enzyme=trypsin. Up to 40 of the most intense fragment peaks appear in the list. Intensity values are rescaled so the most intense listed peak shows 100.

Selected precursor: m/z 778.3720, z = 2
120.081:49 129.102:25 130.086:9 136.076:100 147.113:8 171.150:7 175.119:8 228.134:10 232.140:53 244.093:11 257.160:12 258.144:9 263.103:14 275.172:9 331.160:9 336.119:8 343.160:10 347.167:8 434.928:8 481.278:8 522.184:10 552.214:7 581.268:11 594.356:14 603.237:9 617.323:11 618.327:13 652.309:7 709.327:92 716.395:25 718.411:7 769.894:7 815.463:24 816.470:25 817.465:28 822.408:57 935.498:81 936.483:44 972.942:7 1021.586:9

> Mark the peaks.
imm(F) at 120.081 | y1+ at 175.119 | y2+ at 232.140 | b2+ at 263.103 | y3+ at 347.167 | b5+ at 522.184 | y5+ at 581.268 | b6-H2O+ at 603.237 | y6+ at 652.309 | y7+ at 709.327 | y8+ at 822.408 | y9+ at 935.498

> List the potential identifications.
FDSDGVLLGAFSN(deam)GR
Certainty: 0.99

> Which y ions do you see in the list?
y1, y2, y3, y5, y6, y7, y8 and y9.